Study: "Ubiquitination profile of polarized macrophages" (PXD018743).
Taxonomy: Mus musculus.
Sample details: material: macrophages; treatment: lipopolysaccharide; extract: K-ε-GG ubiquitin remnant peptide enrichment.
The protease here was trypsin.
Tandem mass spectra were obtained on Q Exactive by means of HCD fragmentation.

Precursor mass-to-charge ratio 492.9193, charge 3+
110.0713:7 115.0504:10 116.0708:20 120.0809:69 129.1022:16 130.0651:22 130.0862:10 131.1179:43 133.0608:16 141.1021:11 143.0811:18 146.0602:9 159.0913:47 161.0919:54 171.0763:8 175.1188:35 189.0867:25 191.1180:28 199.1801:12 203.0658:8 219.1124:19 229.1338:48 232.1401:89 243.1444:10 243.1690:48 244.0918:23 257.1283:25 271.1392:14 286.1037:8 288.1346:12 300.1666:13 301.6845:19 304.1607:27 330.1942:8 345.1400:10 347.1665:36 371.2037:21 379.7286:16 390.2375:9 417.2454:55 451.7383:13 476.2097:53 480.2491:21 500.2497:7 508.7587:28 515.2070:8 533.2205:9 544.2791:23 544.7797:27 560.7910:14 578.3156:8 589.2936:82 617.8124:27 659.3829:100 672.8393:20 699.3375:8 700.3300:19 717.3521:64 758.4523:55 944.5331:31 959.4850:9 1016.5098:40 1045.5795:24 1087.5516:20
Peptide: TSDQTWVK(gg)LER
Probability: 0.99
PTMs: a diglycine remnant of ubiquitin on K8
Precursor error: -0.5 ppm
Matched intensity: 31%
Bond coverage: 8 of 10
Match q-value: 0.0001
Protein: Cytoplasmic dynein 1 heavy chain 1 (Dync1h1, Q9JHU4)
Location: 2693-2703
Species: Mus musculus
Peak annotations:
  659.3829 y4
  417.2454 y3
  758.4523 y5
  161.0919 a2
  159.0913 Imm-W
  175.1188 y1
  944.5331 y6
  304.1607 y2
  189.0867 b2
  1045.5795 y7
  379.7286 y5 2+
  345.1400 internal DQT
  533.2205 b5
  330.1942 y4 2+
  578.3156 y8-H2O 2+
  171.0763 b2-H2O
  286.1037 b3-H2O
  515.2070 b5-H2O